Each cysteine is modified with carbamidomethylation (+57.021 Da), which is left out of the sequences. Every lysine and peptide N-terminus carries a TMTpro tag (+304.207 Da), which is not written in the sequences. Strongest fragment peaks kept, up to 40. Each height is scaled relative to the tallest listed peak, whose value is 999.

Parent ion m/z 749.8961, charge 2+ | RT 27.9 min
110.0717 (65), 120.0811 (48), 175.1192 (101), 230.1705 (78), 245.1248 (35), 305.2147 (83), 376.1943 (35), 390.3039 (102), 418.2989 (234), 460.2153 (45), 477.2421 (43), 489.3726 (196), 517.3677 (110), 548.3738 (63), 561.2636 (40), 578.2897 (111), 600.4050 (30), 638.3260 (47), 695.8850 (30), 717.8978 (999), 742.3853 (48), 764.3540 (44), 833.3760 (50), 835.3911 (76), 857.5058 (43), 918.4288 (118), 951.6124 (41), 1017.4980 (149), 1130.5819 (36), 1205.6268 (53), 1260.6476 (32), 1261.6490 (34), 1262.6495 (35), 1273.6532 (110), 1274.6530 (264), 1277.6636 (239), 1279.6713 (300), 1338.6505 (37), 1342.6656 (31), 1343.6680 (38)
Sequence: LVM[+15.9949]AGETTNSR
Estimated confidence: firm, 99%
Modifications: oxidation on M3
Chemical formula: C55[13C]7H108N16[15N]2O22S
Theoretical neutral mass: 1497.7782 Da
Precursor mass error: -0.4 ppm
Intensity explained: 61%
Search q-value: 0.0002
Source protein: DNA (cytosine-5)-methyltransferase 1 (DNMT1, P26358)
Position in protein: 1197-1207
Taxon: Homo sapiens
Neutral mass: 1497.778 Da
Explained peaks:
110.0717 65 n/a
120.0811 48 n/a
175.1192 101 y1
230.1705 78 n/a
245.1248 35 y2-NH3
305.2147 83 whole tag
376.1943 35 y3
390.3039 102 a1
418.2989 234 b1
460.2153 45 y4-NH3
477.2421 43 y4
489.3726 196 a2
517.3677 110 b2
548.3738 63 n/a
561.2636 40 y5-NH3
578.2897 111 y5
600.4050 30 b3-CH4SO
638.3260 47 n/a
695.8850 30 n/a
717.8978 999 precursor-CH4SO^2
742.3853 48 n/a
764.3540 44 y7
833.3760 50 n/a
835.3911 76 y8
857.5058 43 b6-CH4SO
918.4288 118 y9-CH4SO
951.6124 41 n/a
1017.4980 149 y10-CH4SO
1130.5819 36 n/a
1205.6268 53 n/a
1260.6476 32 n/a
1261.6490 34 n/a
1262.6495 35 n/a
1273.6532 110 n/a
1274.6530 264 n/a
1277.6636 239 n/a
1279.6713 300 n/a
1338.6505 37 n/a
1342.6656 31 n/a
1343.6680 38 n/a

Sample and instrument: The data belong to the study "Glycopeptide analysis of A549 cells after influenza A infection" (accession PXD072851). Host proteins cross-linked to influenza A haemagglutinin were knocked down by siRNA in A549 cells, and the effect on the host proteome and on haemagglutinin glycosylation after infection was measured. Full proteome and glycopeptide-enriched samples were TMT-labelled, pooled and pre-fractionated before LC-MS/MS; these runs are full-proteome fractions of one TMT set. Sample conditions: organism: Homo sapiens; influenza A virus; strain: A549; material: cells; fraction: F13. Proteins were subjected to digestion with trypsin. Which fragmentation method? HCD.